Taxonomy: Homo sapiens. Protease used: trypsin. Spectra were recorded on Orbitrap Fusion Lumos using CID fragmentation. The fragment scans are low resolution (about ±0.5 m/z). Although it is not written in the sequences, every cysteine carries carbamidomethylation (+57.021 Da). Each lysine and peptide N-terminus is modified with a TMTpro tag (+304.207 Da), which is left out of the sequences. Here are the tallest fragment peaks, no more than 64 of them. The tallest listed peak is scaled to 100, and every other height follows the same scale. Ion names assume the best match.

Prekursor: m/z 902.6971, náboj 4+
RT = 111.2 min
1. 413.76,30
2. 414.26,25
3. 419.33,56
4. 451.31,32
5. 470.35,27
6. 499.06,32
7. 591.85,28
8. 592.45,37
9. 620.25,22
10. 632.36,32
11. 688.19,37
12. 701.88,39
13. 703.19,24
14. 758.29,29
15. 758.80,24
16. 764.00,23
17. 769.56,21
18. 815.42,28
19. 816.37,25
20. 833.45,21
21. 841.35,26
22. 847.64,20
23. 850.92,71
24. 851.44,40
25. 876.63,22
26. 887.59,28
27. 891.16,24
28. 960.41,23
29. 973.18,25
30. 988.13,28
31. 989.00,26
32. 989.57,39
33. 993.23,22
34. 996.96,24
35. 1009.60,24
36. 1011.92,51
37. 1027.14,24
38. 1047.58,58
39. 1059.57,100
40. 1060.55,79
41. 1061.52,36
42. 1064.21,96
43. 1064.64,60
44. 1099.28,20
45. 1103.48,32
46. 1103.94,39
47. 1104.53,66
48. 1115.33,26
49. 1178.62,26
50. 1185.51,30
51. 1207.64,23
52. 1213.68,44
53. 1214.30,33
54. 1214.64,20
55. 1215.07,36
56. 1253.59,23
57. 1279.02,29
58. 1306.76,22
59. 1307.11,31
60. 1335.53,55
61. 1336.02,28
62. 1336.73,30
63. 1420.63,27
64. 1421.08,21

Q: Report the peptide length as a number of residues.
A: Residue count: 29.

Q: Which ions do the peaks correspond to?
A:
419.33  y3+ +FPR
833.45  y6+ +WLD
1059.57  y8+ +PE
1253.59  y10+ +GH
850.92  y14++
1103.94  y18++
1185.51  y19++ +Y
1213.68  y20++ +G
1306.76  y22++ +GE
1335.53  y23++ +G
1420.63  y25++ +GL
632.36  b3+ +LIT
769.56  b4+ +H
413.76  b5++ +G
470.35  b6++ +L
499.06  b7++ +G
591.85  b9++ +GE
701.88  b11++ +GY
758.80  b12++ +L
1104.53  b18++
988.13  b24+++
815.42  y6-H2O+ or b13++
1064.21  b26+++ or y28+++
1060.55  y8+ iso1

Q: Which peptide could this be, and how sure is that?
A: LITHGLGGEGYLNFMGNEFGHPEWLDFPR (99%)